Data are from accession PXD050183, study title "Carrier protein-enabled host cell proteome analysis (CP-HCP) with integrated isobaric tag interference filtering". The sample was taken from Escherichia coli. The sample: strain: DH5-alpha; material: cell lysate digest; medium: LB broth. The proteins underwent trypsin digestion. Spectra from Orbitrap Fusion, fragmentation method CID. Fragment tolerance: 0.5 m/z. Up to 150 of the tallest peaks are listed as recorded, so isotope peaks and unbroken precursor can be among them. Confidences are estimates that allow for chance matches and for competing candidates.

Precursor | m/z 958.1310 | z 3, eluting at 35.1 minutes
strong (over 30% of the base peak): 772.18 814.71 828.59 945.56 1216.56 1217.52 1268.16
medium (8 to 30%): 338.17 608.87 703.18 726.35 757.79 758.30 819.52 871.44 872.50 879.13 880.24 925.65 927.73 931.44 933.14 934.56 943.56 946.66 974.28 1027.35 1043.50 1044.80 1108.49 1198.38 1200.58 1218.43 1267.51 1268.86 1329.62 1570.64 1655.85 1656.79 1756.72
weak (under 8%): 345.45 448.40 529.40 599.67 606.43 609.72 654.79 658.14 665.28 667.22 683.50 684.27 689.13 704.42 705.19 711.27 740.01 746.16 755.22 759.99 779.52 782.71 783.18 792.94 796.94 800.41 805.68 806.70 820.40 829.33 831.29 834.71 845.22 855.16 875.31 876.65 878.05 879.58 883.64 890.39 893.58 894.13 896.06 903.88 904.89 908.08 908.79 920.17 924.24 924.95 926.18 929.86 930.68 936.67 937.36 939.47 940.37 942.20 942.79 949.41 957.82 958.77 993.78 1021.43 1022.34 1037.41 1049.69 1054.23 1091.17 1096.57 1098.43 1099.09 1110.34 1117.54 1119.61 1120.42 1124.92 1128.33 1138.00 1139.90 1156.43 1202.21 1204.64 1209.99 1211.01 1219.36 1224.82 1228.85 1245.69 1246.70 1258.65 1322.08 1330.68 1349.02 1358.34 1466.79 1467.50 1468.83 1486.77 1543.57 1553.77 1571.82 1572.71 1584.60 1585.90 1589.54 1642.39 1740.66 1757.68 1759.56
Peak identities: 338.17 is y2 +YR, 1119.61 is y9, 1216.56 is y10 +P, 608.87 is y10²⁺, 1329.62 is y11 +L, 1466.79 is y12 +H, 683.50 is b4, 945.56 is b6 +FD, 1108.49 is b7 +Y, 1245.69 is b8 +H, 772.18 is b10²⁺ +C[Carbamidomethyl]H, 1655.85 is b11 +L, 828.59 is b11²⁺, 925.65 is b13²⁺ +PP, 1267.51 is b19²⁺, 819.52 is b11-H2O²⁺, 946.66 is b6 isotope, 1120.42 is y9 isotope, 1217.52 is y10 isotope, 1246.70 is b8 isotope, 1330.68 is y11 isotope
Best match: [TMT6plex]-DQPIFDYHC[Carbamidomethyl]HLPPQQIAEDYR picked at isotope +1
Conf.: fairly confident, 90%
Modifications: a TMT 6/10/11-plex tag on the N-terminus and carbamidomethylation on C9 | Elemental formula: C126[13C]4H188N33[15N]O38S | Explained intensity: 40% | Bonds covered: 10 of 20 | From protein: Uronate isomerase (uxaC, Q8XAI7) | Location: 26-46 | Measured neutral mass: 2871.371 Da (M+1 peak) | Order taken from the database: D1-I4, F5-D6, Q14-D19, Y20-R21